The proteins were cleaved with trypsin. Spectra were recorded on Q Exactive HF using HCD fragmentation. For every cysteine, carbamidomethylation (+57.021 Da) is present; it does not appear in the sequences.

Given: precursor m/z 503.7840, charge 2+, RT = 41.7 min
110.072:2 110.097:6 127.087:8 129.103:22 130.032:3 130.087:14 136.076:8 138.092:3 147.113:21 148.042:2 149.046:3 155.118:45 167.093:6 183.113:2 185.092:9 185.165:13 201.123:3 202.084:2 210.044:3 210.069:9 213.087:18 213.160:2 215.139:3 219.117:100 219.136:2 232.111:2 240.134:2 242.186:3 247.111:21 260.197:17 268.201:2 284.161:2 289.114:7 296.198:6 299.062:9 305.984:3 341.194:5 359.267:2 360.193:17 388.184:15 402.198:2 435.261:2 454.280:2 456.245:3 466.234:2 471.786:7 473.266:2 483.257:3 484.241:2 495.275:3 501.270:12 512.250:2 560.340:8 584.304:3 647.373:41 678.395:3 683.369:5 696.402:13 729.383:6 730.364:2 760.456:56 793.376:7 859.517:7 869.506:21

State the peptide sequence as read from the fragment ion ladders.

Precursor at m/z 503.7840 and 2+, hence neutral mass 1005.553 Da.

Start at 19.018 (water plus a proton) and follow the y series from the C-terminus:
y1 147.113: +128.095 = K
y2 260.197: +113.084 = L/I
y3 359.267: +99.070 = V
y5 560.340: +201.073 = a gap (could be N + S, in either order)
y6 647.373: +87.033 = S
y7 760.456: +113.083 = L/I
y8 859.517: +99.061 = V
Gap between the last y ion and the whole peptide (MH+): 147.04 = M(+15.99)

b-ion series, N-terminus onward, starting at 1.007 (a proton):
b2 247.111: +246.104 = a gap (could be M(+15.99) + V, in either order)
b3 360.193: +113.082 = L/I

What the steps support is M(ox)VLS<201.073>VLK; they leave the rest open. Read L as L or I.

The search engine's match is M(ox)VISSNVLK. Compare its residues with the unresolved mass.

201.073 Da is SN, whose residues add up to 201.075.
Whole peptide: calculated 1005.553 Da, measured 1005.553.

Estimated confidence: 0.99
Annotated peaks:
- y(1)+, 147.113
- y(2)+, 260.197
- y(3)+, 359.267
- y(5)+, 560.340
- y(6)+, 647.373
- y(7)+, 760.456
- y(8)+, 859.517
- b(2)+, 247.111
- b(3)+, 360.193
- y(1)-H2O+, 129.103
- y(1)-NH3+, 130.087
- y(2)-H2O+, 242.186
- b(2)-CH4SO+, 183.113
- b(3)-CH4SO+, 296.198
- b(6)-CH4SO+, 584.304
- b(7)-CH4SO+, 683.369
- a(2)+, 219.117
- p-CH4SO++, 471.786
- p-NH3++, 495.275
- int(VI-CO), 185.165
- int(IS), 201.123
- int(SN), 202.084
- int(VI), 213.160
- int(SSN), 289.114
- int(SSNV), 388.184
- int(ISSN), 402.198